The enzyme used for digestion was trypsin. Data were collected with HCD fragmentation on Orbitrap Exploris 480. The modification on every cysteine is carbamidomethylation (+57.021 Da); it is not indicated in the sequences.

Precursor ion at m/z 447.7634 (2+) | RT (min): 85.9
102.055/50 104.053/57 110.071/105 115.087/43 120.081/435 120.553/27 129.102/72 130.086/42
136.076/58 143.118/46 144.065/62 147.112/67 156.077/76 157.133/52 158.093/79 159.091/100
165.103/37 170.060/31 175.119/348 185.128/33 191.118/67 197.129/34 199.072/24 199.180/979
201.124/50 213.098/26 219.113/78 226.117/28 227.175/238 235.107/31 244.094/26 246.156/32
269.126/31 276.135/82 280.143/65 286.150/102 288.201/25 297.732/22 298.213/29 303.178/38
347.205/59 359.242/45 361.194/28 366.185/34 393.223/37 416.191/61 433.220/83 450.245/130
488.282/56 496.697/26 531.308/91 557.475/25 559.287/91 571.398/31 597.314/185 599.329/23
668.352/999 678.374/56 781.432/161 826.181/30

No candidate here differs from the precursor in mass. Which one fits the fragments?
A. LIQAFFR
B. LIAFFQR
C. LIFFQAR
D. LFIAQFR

Answer: B, LIAFFQR.

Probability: 99%
Fragment matches: y5 at 668.352 | a2 at 199.180 | Imm-F at 120.081 | y1 at 175.119 | b2 at 227.175 | y4 at 597.314 | y6 at 781.432 | y3 at 450.245 | y2-NH3 at 286.150 | y3-NH3 at 433.220 | FQ internal at 276.135 | y1-NH3 at 158.093 | AF internal at 219.113 | AF-CO internal at 191.118 | IA-CO internal at 157.133 | y2 at 303.178 | IA internal at 185.128 | b3 at 298.213